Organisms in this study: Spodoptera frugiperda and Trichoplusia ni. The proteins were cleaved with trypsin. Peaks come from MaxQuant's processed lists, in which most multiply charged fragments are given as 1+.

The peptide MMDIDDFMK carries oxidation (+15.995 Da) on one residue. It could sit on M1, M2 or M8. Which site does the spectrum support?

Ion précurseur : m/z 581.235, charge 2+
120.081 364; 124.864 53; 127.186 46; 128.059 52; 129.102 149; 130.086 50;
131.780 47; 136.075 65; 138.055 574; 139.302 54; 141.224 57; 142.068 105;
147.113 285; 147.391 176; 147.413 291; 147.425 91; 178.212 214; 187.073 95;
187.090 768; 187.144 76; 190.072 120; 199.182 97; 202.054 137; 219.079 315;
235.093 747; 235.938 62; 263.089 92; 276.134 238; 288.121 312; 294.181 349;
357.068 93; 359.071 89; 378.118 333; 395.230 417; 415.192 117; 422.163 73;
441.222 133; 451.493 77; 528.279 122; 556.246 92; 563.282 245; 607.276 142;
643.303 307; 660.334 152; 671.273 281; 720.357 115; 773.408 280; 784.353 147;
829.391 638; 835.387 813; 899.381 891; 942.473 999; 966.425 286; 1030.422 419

The peptide is MMDIDDFM[Oxidation]K, with the modification on M8. M8 fits b3 at 378.118, y5 at 671.273 and y7 at 899.381; the alternative, M2, fails to. The fragment evidence, b3 at 378.118, y7 at 899.381 and y8 at 1030.422, agrees with M8 but not with M1.

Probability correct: 0.99
Fragment matches: 120.081 is imm F, 129.102 is y1-H2O, 130.086 is y1-NH3, 147.113 is y1, 235.093 is a2, 263.089 is b2, 378.118 is b3, 441.222 is y3, 556.246 is y4, 607.276 is y5-CH4SO, 671.273 is y5, 720.357 is y6-CH4SO, 784.353 is y6, 835.387 is y7-CH4SO, 899.381 is y7, 966.425 is y8-CH4SO, 1030.422 is y8